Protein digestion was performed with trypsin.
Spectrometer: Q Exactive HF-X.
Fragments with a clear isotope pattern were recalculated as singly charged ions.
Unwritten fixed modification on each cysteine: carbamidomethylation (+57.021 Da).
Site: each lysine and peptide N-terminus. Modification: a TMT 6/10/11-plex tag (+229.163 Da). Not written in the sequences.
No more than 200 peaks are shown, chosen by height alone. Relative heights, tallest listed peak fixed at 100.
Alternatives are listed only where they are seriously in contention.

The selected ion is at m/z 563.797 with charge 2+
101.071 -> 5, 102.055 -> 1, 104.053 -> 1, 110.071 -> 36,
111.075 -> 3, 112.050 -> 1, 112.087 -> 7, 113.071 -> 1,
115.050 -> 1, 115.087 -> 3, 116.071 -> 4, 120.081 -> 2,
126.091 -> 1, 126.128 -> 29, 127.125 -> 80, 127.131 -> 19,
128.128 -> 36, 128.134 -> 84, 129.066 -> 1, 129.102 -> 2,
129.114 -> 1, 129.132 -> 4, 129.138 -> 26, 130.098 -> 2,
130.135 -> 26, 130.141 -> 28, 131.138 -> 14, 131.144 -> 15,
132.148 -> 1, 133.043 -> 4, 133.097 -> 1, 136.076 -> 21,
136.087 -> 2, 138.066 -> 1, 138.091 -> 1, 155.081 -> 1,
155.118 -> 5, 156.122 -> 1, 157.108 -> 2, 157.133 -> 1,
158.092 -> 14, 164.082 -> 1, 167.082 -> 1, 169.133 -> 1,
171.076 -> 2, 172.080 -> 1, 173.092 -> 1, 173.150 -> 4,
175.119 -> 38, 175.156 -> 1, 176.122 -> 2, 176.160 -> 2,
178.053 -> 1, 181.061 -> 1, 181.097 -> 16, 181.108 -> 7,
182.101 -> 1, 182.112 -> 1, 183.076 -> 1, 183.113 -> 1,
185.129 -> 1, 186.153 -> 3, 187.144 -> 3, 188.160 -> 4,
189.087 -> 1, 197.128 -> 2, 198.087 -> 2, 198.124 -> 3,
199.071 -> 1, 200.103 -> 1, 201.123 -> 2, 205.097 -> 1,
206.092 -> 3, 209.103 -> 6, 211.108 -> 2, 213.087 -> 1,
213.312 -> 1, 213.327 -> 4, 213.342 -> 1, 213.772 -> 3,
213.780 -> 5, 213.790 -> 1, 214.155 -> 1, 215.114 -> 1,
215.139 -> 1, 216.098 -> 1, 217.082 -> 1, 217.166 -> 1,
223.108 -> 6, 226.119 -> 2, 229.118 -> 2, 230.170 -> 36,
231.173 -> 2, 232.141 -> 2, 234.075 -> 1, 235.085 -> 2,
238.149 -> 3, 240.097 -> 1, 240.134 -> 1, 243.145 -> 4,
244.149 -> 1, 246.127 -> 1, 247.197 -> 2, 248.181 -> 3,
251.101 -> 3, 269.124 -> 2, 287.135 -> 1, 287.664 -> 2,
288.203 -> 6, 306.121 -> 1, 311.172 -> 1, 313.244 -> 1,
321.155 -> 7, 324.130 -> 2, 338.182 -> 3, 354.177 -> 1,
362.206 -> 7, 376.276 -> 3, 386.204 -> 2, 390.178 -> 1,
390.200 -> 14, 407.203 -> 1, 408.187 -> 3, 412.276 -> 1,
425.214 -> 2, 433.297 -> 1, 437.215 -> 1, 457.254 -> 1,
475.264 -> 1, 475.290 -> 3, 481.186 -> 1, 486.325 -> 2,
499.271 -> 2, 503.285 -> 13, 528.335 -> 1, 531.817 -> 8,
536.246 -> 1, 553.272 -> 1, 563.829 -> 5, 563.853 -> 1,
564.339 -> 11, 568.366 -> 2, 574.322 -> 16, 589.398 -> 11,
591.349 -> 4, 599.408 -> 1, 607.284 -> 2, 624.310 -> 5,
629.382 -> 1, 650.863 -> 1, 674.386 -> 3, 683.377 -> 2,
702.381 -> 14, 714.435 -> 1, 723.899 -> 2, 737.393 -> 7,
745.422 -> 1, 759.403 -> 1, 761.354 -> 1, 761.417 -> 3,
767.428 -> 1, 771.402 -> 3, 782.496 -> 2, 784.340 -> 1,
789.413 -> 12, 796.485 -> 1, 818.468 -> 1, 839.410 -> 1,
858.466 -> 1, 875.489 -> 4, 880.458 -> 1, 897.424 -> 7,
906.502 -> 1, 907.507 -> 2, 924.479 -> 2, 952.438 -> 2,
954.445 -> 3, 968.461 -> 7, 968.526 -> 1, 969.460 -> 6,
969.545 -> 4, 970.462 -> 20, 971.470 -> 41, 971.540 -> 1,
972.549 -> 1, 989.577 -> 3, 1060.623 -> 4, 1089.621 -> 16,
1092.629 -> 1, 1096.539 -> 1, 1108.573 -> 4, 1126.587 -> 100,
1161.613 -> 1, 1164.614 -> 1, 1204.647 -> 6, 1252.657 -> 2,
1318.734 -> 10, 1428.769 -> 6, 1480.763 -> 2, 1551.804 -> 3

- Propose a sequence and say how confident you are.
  {"CIAQSYR": "almost certain, 99%"}

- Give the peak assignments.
  101.071 immonium Q; 112.087 immonium R-NH3; 126.128 reporter; 127.125 reporter; 127.131 reporter; 128.128 reporter; 128.134 reporter; 129.114 immonium R; 129.132 reporter; 129.138 reporter; 130.135 reporter; 130.141 reporter; 131.138 reporter; 131.144 reporter; 132.148 reporter+i; 133.043 immonium C(cam); 136.076 immonium Y; 157.108 y1-H2O; 158.092 y1-NH3; 175.119 y1; 176.122 y1+i; 230.170 tag ion; 231.173 tag ion+i; 269.124 internal-AQS-H2O; 287.135 internal-AQS; 321.155 y2-NH3; 338.182 y2; 362.206 a1; 390.200 b1; 407.203 y3-H2O; 408.187 y3-NH3; 425.214 y3; 475.290 a2; 503.285 b2; 536.246 y4-NH3; 553.272 y4; 574.322 b3; 607.284 y5-NH3; 624.310 y5; 674.386 a4; 702.381 b4; 737.393 y6; 761.417 a5; 771.402 b5-H2O; 789.413 b5; 1126.587 parent

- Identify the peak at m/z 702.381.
  It is b4 at m/z 702.381: the first 4 residues (CIAQ), charge 1+.